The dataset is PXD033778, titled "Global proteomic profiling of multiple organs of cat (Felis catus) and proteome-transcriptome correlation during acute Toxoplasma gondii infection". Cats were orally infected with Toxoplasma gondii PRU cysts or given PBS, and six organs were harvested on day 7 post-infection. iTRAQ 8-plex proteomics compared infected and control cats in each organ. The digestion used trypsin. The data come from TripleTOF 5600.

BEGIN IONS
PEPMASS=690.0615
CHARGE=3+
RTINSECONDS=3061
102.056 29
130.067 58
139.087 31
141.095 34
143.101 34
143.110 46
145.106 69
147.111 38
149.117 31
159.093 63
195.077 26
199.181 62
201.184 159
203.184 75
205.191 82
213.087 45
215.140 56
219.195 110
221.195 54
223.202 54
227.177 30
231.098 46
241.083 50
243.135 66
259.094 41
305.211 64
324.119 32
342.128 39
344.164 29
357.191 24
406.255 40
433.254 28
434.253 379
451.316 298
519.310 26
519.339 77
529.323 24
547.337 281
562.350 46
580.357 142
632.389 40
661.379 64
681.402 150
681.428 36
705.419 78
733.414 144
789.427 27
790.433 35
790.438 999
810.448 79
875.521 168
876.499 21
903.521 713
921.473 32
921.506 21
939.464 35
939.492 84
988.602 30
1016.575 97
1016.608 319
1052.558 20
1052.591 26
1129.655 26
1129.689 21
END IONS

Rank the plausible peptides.
(+304.21)-ELWGLLIEETEK(+304.21)
Assignment confidence: 0.99

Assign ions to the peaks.
* 102.056 = Imm-E
* 159.093 = Imm-W
* 213.087 = int. ET-H2O
* 215.140 = int. IE-CO
* 231.098 = int. ET
* 241.083 = int. EE-H2O
* 243.135 = int. IE
* 259.094 = int. EE
* 305.211 = tag ion
* 357.191 = int. LWG
* 406.255 = a1
* 434.253 = b1
* 451.316 = y1
* 519.339 = a2
* 529.323 = b2-H2O
* 547.337 = b2
* 562.350 = y2-H2O
* 580.357 = y2
* 681.402 = y3
* 705.419 = a3
* 733.414 = b3
* 790.438 = b4
* 810.448 = y4
* 875.521 = a5
* 903.521 = b5
* 921.473 = y5-H2O
* 939.492 = y5
* 1016.608 = b6
* 1129.689 = b7

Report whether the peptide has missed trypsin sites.
None present.